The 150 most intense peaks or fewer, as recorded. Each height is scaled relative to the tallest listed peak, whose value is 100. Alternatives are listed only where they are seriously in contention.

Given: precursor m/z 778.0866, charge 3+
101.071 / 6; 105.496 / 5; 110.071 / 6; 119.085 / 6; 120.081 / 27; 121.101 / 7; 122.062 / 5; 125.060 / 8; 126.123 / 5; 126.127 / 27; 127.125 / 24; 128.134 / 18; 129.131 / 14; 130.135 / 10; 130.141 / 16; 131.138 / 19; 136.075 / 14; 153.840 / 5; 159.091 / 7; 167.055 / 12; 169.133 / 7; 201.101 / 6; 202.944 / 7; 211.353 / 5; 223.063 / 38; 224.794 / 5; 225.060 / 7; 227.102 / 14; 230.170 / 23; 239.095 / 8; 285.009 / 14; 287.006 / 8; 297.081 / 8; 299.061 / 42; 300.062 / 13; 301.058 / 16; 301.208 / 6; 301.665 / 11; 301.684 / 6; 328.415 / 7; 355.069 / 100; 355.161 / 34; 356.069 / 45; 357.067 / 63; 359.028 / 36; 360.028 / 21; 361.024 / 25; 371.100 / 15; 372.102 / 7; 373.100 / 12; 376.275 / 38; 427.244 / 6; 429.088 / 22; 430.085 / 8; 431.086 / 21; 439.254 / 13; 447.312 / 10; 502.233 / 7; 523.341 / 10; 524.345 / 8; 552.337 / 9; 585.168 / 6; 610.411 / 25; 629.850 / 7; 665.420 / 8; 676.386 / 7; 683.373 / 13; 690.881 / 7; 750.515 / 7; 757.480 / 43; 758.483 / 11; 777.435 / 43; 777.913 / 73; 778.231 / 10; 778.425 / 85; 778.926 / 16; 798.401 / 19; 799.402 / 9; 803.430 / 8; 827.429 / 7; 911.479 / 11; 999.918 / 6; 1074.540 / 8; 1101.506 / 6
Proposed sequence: (+229.16)-APVLFPEQFYLDC(+57.02)FK(+229.16) - 99%
Error: +0.0 ppm
Matched intensity: 30%
Backbone bonds with an ion: 9 of 14
Species: Oceanidesulfovibrio marinus
Observed mass: 2331.238 Da
Order not shown by the fragments: P2-L4, P6-F9
Ion assignments: 101.071 is imm. Q | 120.081 is imm. F | 126.123 is reporter ion | 126.127 is reporter ion | 127.125 is reporter ion | 128.134 is reporter ion | 129.131 is reporter ion | 130.135 is reporter ion | 130.141 is reporter ion | 131.138 is reporter ion | 136.075 is imm. Y | 230.170 is intact tag | 301.208 is b1 | 355.161 is int PEQ | 376.275 is y1 | 523.341 is y2 | 610.411 is b4 | 683.373 is y3 | 757.480 is b5 | 758.483 is b5 M+1 | 798.401 is y4 | 799.402 is y4 M+1 | 911.479 is y5 | 1074.540 is y6

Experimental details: The sample material stems from Oceanidesulfovibrio marinus. Sample details: run type: fraction series; strain: CS1; material: cells. For digestion, trypsin was used. Fragment spectra were generated by HCD and measured on Q Exactive Plus.